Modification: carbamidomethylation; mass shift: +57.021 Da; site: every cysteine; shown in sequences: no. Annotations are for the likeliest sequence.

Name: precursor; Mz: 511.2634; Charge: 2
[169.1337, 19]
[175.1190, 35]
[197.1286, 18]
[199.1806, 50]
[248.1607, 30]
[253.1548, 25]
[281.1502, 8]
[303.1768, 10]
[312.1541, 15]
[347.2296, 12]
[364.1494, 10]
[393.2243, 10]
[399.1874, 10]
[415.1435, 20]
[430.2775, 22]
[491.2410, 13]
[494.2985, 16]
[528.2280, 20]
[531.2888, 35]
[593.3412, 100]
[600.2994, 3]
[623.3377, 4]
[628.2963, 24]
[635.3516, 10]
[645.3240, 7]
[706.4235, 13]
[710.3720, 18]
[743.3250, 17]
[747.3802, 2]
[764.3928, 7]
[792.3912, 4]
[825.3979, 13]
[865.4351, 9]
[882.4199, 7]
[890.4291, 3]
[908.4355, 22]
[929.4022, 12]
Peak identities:
y2 +TK: 248.1607
y3 +V: 347.2296
y4 +F: 494.2985
y5 +E: 623.3377
y6 +S: 710.3720
y7 +D: 825.3979
y8 +G: 882.4199
b2 +[Delta:H(2)C(2)]-IG: 197.1286
b3 +D: 312.1541
b4 +S: 399.1874
b5 +E: 528.2280
a2: 169.1337
int. SEF: 364.1494
Proposed peptide: [Delta:H(2)C(2)]-IGDSEFVTK
Match confidence: highly likely, 85%
Competing matches: none in contention
Modified residues: an acetaldehyde adduct on the N-terminus; Calculated monoisotopic mass: 1020.5128 Da; Error: -0.5 ppm; Explained intensity: 29%; Cleavages seen: 7 of 8; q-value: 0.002; Protein match: Apolipoprotein C-I (apoc1, A0A1S3N6L4); Observed mass: 1020.512 Da; Stretches of unproven order: T8-K9

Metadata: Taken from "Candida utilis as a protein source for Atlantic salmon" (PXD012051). Species: Salmo salar. Plasma diluted to 40 µg protein, in-solution trypsin digestion, ZipTip C18 cleanup; nanoLC on 50 cm Acclaim PepMap C18 coupled to Q Exactive, DDA top-10 HCD, label-free MS1 quantification with MaxQuant. Recorded for this sample: material: blood plasma. The digestion used trypsin. Acquisition was done on Q Exactive.